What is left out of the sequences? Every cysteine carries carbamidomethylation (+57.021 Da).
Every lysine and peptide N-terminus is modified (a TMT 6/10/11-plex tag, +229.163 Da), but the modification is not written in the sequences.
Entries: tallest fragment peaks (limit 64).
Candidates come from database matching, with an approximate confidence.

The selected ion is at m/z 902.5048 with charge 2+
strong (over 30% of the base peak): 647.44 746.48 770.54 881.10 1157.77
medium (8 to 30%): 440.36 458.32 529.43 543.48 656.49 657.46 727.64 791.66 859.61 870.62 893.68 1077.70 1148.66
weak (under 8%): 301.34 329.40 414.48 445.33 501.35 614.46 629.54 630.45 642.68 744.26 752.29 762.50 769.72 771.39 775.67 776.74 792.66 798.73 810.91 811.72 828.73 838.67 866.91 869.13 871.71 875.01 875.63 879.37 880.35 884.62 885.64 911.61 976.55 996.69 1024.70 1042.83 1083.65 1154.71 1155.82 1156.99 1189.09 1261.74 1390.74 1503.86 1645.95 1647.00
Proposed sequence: AIELATTLDGSLTNR
ID confidence: 0.99
Mass error: +0.5 ppm
Share of listed intensity explained: 35%
Measured neutral mass: 1802.995 Da
Peak assignments:
mz,ion
301.34,b1+
414.48,b2+
543.48,b3+
647.44,y6+
656.49,b4+
727.64,b5+
762.50,y7+
828.73,b6+
875.63,y8+
893.68,parent-H2O++
911.61,b7-H2O+
976.55,y9+
1024.70,b8-H2O+
1042.83,b8+
1077.70,y10+
1148.66,y11+
1157.77,b9+
1261.74,y12+
1390.74,y13+
1503.86,y14+

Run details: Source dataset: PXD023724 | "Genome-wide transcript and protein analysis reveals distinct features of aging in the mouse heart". The sample comes from Mus musculus. Cross-sectional aging study of hearts from genetically diverse Diversity Outbred mice at 6, 12 and 18 months of age, combining transcriptome and TMT proteome data to find age-related changes and genetic loci modulating them. Ten mice of mixed age and sex were labelled per TMT 10-plex batch, and each batch was fractionated. Conditions of this sample: strain: Diversity Outbred; material: heart; mixed in run: 10 mice of ages 6, 12 and 18 months, both sexes. The digesting enzyme was trypsin. Instrument = Orbitrap Fusion; fragmentation = CID. Fragment m/z values are accurate only to about 0.5.